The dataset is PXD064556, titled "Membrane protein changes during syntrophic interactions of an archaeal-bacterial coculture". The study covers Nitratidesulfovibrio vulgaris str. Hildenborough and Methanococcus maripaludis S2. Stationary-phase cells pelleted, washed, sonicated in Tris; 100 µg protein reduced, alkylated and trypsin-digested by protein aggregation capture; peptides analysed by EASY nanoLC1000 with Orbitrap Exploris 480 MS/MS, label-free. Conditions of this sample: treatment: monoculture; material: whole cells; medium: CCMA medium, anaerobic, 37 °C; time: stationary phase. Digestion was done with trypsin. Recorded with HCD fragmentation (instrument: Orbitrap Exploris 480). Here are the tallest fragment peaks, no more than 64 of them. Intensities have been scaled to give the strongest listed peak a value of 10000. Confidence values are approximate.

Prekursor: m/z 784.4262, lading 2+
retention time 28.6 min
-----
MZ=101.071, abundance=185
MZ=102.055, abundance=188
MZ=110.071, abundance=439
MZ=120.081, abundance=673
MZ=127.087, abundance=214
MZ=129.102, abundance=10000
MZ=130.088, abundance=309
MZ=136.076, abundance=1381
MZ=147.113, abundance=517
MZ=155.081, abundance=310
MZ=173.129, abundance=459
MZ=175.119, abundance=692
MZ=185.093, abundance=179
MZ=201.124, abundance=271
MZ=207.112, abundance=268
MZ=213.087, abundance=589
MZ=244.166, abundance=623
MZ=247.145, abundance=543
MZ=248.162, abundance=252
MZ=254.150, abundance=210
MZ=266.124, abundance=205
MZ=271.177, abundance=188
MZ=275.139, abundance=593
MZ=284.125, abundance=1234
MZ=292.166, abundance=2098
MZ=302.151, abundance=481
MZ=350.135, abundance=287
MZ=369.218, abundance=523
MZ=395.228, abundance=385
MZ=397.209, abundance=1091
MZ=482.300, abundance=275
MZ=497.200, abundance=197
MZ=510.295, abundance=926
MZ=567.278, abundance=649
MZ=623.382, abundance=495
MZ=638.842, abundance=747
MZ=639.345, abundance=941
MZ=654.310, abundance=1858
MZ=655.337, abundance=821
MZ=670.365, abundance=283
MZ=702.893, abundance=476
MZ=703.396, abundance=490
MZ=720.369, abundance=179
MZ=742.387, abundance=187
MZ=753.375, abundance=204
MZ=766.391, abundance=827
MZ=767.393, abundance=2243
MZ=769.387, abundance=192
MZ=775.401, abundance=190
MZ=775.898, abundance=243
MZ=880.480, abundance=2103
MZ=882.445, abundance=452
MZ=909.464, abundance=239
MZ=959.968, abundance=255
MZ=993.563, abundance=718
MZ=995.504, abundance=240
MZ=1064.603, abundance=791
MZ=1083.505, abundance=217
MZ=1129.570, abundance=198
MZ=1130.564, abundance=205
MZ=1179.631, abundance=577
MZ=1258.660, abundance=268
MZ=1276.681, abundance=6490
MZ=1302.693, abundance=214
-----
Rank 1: YKPDAILISGDFTK [confident]
Elemental formula: C73H114N16O22; Monoisotopic mass: 1566.8294 Da; Mass error: +5.4 ppm; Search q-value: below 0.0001; From protein: Calcineurin-like phosphoesterase domain-containing protein (MMP1684, Q6LWM5); Protein positions: 22-35; Protein's organism: Methanococcus maripaludis; Order taken from the database: G10-D11
Ions assigned:
-----
MZ=101.071, abundance=185, id=n/a
MZ=102.055, abundance=188, id=n/a
MZ=110.071, abundance=439, id=n/a
MZ=120.081, abundance=673, id=immonium F
MZ=127.087, abundance=214, id=n/a
MZ=129.102, abundance=10000, id=y1-H2O
MZ=130.088, abundance=309, id=y1-NH3
MZ=136.076, abundance=1381, id=immonium Y
MZ=147.113, abundance=517, id=y1
MZ=155.081, abundance=310, id=n/a
MZ=173.129, abundance=459, id=int. IS-CO
MZ=175.119, abundance=692, id=n/a
MZ=185.093, abundance=179, id=int. PD-CO
MZ=201.124, abundance=271, id=int. IS
MZ=207.112, abundance=268, id=n/a
MZ=213.087, abundance=589, id=int. PD
MZ=244.166, abundance=623, id=n/a
MZ=247.145, abundance=543, id=n/a
MZ=248.162, abundance=252, id=y2
MZ=254.150, abundance=210, id=n/a
MZ=266.124, abundance=205, id=n/a
MZ=271.177, abundance=188, id=n/a
MZ=275.139, abundance=593, id=b2-NH3
MZ=284.125, abundance=1234, id=int. PDA
MZ=292.166, abundance=2098, id=b2
MZ=302.151, abundance=481, id=n/a
MZ=350.135, abundance=287, id=n/a
MZ=369.218, abundance=523, id=n/a
MZ=395.228, abundance=385, id=y3
MZ=397.209, abundance=1091, id=int. PDAI
MZ=482.300, abundance=275, id=n/a
MZ=497.200, abundance=197, id=n/a
MZ=510.295, abundance=926, id=int. PDAIL
MZ=567.278, abundance=649, id=y5
MZ=623.382, abundance=495, id=int. PDAILI
MZ=638.842, abundance=747, id=y12 2+
MZ=639.345, abundance=941, id=y12 2+ isotope
MZ=654.310, abundance=1858, id=y6
MZ=655.337, abundance=821, id=n/a
MZ=670.365, abundance=283, id=b6-H2O
MZ=702.893, abundance=476, id=y13 2+
MZ=703.396, abundance=490, id=y13 2+ isotope
MZ=720.369, abundance=179, id=n/a
MZ=742.387, abundance=187, id=n/a
MZ=753.375, abundance=204, id=n/a
MZ=766.391, abundance=827, id=n/a
MZ=767.393, abundance=2243, id=y7
MZ=769.387, abundance=192, id=n/a
MZ=775.401, abundance=190, id=n/a
MZ=775.898, abundance=243, id=n/a
MZ=880.480, abundance=2103, id=y8
MZ=882.445, abundance=452, id=n/a
MZ=909.464, abundance=239, id=n/a
MZ=959.968, abundance=255, id=n/a
MZ=993.563, abundance=718, id=y9
MZ=995.504, abundance=240, id=n/a
MZ=1064.603, abundance=791, id=y10
MZ=1083.505, abundance=217, id=n/a
MZ=1129.570, abundance=198, id=n/a
MZ=1130.564, abundance=205, id=n/a
MZ=1179.631, abundance=577, id=y11
MZ=1258.660, abundance=268, id=y12-H2O
MZ=1276.681, abundance=6490, id=y12
MZ=1302.693, abundance=214, id=n/a
-----